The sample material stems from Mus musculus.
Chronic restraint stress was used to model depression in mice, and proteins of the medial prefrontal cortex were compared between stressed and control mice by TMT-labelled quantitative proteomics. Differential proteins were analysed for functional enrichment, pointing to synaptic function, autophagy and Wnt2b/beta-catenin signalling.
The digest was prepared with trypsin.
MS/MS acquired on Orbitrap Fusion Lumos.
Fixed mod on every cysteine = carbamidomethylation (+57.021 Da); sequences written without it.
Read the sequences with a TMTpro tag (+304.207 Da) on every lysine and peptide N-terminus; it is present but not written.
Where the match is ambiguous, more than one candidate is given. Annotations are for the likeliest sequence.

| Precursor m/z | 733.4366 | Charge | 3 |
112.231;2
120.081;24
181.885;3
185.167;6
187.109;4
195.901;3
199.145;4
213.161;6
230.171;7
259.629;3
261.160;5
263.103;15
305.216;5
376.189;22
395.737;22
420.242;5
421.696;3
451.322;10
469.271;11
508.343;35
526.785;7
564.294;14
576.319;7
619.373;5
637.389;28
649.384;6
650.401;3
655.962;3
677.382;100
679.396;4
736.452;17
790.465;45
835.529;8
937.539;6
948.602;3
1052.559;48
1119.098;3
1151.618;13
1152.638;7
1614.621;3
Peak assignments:
ion	m/z
y_1	451.32
y_2	508.34
y_3	637.39
y_4	736.45
y_5	835.53
y_6	948.60
b_1	420.24
b_3	564.29
b_4	677.38
b_5	790.47
b_6	937.54
b_7	1052.56
b_8	1151.62
y_3-H2O	619.37
a_4	649.38
internal VL-CO	185.17
internal VV	199.15
internal VL	213.16
internal LF	261.16
internal FD	263.10
internal LFD	376.19
immonium F	120.08
intact tag	305.22
Putative IDs:
1) DSGILFDVVLVVEGK (prob. 99%)
Modifications: only the fixed ones | Theoretical neutral mass: 2197.2855 Da | Bond coverage: 13 of 14 | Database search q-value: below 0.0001 | Source protein: Kelch-like protein 22 (Klhl22, Q99JN2) | Residues: 45-59 | Precursor neutral mass: 2197.288 Da | Order not fixed by the main ion series: S2-G3